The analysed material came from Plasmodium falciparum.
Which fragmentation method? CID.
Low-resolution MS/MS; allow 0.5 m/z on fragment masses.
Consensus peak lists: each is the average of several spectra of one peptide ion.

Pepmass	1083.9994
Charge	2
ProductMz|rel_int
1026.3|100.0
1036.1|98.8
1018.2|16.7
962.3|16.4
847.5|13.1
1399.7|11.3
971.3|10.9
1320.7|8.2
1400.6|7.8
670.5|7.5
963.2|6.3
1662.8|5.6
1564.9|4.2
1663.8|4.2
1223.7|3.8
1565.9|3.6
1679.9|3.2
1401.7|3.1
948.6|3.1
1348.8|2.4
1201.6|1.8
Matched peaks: 847.5 y7 | 948.6 b8 | 962.3 b17-H3PO4++ or y8 | 1201.6 y10-H2O | 1320.7 b11 | 1564.9 b14-H3PO4 | 1565.9 b14-H3PO4 13C | 1662.8 b14 | 1663.8 b14 13C | 1679.9 b15-H3PO4
Top candidate: TLS(ph)LTHSKKEDNIDDENK (0.30); TLSLTHS(ph)KKEDNIDDENK (0.25); T(ph)LSLTHSKKEDNIDDENK (0.20); TLSLT(ph)HSKKEDNIDDENK (0.15)
Localization is not certain.